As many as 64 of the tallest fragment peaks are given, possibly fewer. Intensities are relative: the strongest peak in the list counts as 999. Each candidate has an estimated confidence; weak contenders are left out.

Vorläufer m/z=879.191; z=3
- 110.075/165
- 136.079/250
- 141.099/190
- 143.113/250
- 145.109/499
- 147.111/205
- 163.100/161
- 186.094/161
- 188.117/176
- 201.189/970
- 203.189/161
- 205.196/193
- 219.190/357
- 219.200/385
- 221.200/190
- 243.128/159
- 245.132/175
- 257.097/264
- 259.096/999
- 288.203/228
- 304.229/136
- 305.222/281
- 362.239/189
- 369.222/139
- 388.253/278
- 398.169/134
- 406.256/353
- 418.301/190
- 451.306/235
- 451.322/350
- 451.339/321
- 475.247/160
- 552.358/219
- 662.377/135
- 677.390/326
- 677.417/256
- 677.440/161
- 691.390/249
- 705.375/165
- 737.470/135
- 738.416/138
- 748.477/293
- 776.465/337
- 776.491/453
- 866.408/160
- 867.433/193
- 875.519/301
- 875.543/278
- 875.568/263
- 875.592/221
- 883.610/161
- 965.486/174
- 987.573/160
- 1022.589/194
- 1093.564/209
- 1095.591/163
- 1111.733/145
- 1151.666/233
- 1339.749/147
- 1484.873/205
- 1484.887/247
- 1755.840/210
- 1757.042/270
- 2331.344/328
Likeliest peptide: (itraq8)-TITGVVFEPFEEVK(itraq8)K(itraq8)
Match probability: 50%
Other possibilities: (itraq8)-TLTGVVFEPFEEVK(itraq8)K(itraq8), 50%
Neutral mass: 2634.551 Da
Labelled peaks for the first candidate: 451.322 y1 | 883.610 y2 | 1111.733 y4 | 1484.887 y7 | 406.256 b1 | 677.417 b4 | 776.491 b5 | 875.543 b6 | 1151.666 b8

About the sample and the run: Sample origin: Arachis hypogaea. Sample details: run type: fraction series; material: shell; extract: high-pH reversed-phase peptide fraction; itraq channels: mixed treatment conditions. Proteins were proteolysed with trypsin. Instrument: TripleTOF 5600.